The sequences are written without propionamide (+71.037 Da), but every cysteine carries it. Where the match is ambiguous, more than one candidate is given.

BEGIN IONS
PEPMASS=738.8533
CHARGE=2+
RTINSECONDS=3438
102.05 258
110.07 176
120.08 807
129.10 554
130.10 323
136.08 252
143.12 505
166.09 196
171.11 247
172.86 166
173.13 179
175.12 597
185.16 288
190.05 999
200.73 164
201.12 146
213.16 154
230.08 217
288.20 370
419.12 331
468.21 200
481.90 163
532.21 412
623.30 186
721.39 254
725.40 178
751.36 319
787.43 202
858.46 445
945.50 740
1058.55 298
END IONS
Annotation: 175.12 y1 +R, 288.20 y2 +I, 787.43 y6, 858.46 y7 +A, 945.50 y8 +S, 190.05 b1 +(ac)-M(ox), 419.12 b3 +DN, 532.21 b4 +L, 468.21 b4-CH4SO, 102.05 immonium E
Sequence: (ac)-M(ox)DNLSAEEIQIR
Conf.: 0.99
Alternatives: none found
Modifications: acetylation on the N-terminus and oxidation on M1 | Precursor error: -0.4 ppm | Bond coverage: 7 of 11 | Protein: Synaptosomal-associated protein (SNAP23, A0ABZ3NNG4) | Protein positions: 1-12 | Measured neutral mass: 1475.692 Da | Residues whose order the peaks leave open: D2-N3, E7-Q10

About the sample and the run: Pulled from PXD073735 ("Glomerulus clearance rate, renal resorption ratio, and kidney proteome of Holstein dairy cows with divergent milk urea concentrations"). The sample analysed here came from Bos taurus. The sample: strain: German Holstein; material: kidney cortex and medulla; medium: total mixed ration, 15% crude protein. Protease: trypsin. These spectra were measured on Q Exactive HF.